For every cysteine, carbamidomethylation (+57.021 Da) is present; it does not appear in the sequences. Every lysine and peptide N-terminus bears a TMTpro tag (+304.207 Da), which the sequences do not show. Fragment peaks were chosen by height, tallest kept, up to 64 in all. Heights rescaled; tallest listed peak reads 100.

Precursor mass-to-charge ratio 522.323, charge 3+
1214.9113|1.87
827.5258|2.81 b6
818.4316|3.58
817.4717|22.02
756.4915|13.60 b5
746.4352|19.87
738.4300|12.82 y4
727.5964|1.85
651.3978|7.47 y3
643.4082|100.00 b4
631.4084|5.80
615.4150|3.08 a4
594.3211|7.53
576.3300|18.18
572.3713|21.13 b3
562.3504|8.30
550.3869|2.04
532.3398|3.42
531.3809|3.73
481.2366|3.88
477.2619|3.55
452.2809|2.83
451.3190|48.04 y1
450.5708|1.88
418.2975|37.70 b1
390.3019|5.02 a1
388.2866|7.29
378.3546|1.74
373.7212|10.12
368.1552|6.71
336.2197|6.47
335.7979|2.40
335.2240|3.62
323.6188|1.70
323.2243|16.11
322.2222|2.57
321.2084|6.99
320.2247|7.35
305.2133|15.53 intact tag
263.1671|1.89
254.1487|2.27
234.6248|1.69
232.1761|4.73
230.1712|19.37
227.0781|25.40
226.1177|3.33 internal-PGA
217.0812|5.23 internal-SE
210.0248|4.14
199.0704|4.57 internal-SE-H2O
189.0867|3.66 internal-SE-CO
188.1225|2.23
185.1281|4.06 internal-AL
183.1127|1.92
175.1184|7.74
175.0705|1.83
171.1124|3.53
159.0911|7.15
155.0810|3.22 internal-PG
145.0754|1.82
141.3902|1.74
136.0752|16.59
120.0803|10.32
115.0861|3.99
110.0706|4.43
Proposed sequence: LPGALASEAK
Conf.: 98%
Modified residues: only the fixed ones
Elemental formula: C58[13C]14H123N13[15N]4O20
Matched intensity: 49%
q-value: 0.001
Measured neutral mass: 1563.947 Da
Order taken from the database: P2-G3, E8-A9

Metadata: The protease used was trypsin. The instrument was Orbitrap Exploris 480. Charge deconvolution was applied to those fragments whose charge was readable.